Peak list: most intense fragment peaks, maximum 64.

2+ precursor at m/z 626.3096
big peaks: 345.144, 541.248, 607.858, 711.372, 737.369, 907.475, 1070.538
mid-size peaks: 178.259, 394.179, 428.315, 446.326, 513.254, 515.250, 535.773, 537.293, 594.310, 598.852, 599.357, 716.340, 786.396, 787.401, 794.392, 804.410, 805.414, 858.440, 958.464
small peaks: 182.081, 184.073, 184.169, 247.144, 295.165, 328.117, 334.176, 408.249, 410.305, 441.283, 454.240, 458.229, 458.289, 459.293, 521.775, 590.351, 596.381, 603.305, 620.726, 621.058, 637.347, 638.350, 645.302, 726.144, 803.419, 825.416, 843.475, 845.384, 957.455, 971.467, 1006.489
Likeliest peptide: VFM[Oxidation]FPVGLYY
Probability: 99%
Mods: oxidation on M3; Formula: C64H86N10O14S; Calculated monoisotopic mass: 1250.6046 Da; Mass error: +0.1 ppm; Bonds covered: 7 of 9; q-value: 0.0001; Species: Homo sapiens; Observed mass: 1250.605 Da
Assigned peaks: [(182.081, "y_1+"), (345.144, "y_2+"), (458.229, "y_3+"), (515.250, "y_4+"), (711.372, "y_6+"), (858.440, "y_7+"), (247.144, "b_2+"), (394.179, "b_3+"), (541.248, "b_4+"), (737.369, "b_6+"), (794.392, "b_7+"), (907.475, "b_8+"), (1070.538, "b_9+"), (843.475, "b_8-CH4SO+"), (513.254, "a_4+"), (594.310, "prec-CH4SO++"), (334.176, "internal GLY")]
Probable second peptide in the scan: FVPDWAEILY, charge 2, m/z 626.82; its peaks: y_2+ 295.165, y_3+ 408.249, y_4+ 537.293, b_5+ 645.302, b_6+ 716.340, b_7+ 845.384, b_8+ 958.464, y_8+ 1006.489

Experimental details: Species of origin: Homo sapiens. The sample: material: brain tumor tissue; clinical group: medulloblastoma; extract: HLA class I immunoprecipitation (W6/32). The experiment did not involve protease digestion of the sample. Instrument: Orbitrap Fusion Lumos (fragmentation by CID).